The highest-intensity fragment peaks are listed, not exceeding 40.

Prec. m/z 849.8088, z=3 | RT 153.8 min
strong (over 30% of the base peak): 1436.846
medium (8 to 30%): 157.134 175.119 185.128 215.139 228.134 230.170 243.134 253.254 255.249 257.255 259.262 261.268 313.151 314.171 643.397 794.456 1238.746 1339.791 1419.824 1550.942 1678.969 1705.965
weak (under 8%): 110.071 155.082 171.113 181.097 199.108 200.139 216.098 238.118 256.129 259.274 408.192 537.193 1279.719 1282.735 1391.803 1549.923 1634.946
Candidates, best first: {"SDGPTNIAIELPTSK[TMT6plex]PFYLVR": 0.90}
Mods: a TMT 6/10/11-plex tag on K15
Formula: C114[13C]4H188N27[15N]O34
Calculated monoisotopic mass: 2546.3947 Da
Mass error: +3.9 ppm
Bonds covered: 7 of 20
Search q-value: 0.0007
Protein match: Apextrin C-terminal domain-containing protein (MGAL_10B090758, A0A8B6ER85)
Taxon: Mytilus galloprovincialis
Neutral mass: 2546.405 Da
Marked peaks: 175.12 [y1 +R] | 794.46 [y6] | 1238.75 [y8 +SK[TMT6plex]] | 1339.79 [y9 +T] | 1436.85 [y10 +P] | 1549.92 [y11 +L] | 1678.97 [y12 +E] | 1419.82 [y10-NH3] | 238.12 [int GPT-H2O] | 256.13 [int GPT] | 313.15 [int PTN] | 314.17 [int AIE] | 408.19 [int PFY] | 643.40 [int PTSK[TMT6plex]] | 230.17 [cleaved tag]

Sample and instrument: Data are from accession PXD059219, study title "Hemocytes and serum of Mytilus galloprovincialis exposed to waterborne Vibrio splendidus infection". This one is from Mytilus galloprovincialis. Mediterranean mussels were challenged with waterborne Vibrio splendidus for 24 hours and hemolymph proteomes were compared with unchallenged controls. Hemocytes and serum were analysed separately, each as a TMT 10-plex of 5 control and 5 infected pools, fractionated into 8 high-pH fractions. Recorded for this sample: run type: fraction series; material: hemocytes; tmt mix: 5 control and 5 Vibrio splendidus infected pools; fraction: high pH fraction 6. Protein cleavage by trypsin. The instrument was LTQ Orbitrap Elite.